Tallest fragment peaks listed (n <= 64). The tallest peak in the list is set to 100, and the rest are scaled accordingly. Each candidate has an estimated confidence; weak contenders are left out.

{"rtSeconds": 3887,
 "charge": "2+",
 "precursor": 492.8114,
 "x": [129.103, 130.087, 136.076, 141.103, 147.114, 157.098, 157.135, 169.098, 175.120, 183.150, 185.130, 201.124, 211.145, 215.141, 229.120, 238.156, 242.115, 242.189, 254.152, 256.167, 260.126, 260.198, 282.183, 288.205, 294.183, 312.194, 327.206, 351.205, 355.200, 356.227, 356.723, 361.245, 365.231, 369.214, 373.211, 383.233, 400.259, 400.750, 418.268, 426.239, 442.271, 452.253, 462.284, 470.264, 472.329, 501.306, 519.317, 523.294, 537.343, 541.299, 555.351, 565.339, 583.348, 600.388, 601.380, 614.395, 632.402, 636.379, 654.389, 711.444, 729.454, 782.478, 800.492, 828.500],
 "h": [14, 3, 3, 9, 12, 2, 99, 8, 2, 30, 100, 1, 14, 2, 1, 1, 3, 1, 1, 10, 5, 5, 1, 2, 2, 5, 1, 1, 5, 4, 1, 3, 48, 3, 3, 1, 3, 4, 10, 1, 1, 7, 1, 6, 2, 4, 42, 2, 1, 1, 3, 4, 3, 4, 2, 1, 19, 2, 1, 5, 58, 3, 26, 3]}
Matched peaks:
  147.114 y1 +K
  260.198 y2 +L
  361.245 y3 +T
  418.268 y4 +G
  519.317 y5 +T
  632.402 y6 +I
  729.454 y7 +P
  365.231 y7^2+
  800.492 y8 +A
  400.750 y8^2+
  185.130 b2 +AL
  256.167 b3 +A
  129.103 y1-18
  130.087 y1-17
  242.189 y2-18
  400.259 y4-18
  501.306 y5-18
  614.395 y6-18
  711.444 y7-18
  356.227 y7-18^2+
  782.478 y8-18
  238.156 b3-18
  157.135 a2
  141.103 AP-28 internal
  169.098 AP internal
  183.150 PI-28 internal
  211.145 PI internal
  215.141 IT internal
  242.115 TGT-18 internal
  260.126 TGT internal
  282.183 LAP internal
  294.183 PIT-18 internal
  312.194 PIT internal
  369.214 PITG internal
  373.211 ITGT internal
  383.233 APIT internal
  470.264 PITGT internal
  583.348 PITGTL internal
Leading candidate: ALAPITGTLK [near certain]
Intensity explained: 91% | From protein: Cytochrome c oxidase subunit 9, mitochondrial (COX9, A0A1D8PHI5) | Location: 2-11 | Observed mass: 983.608 Da

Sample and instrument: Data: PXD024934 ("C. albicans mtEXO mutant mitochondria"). Sample source (organism): Candida albicans. Sample details: material: isolated mitochondria; extract: FASP trypsin digest. Cleaved with trypsin. Measured on LTQ Orbitrap Elite (HCD).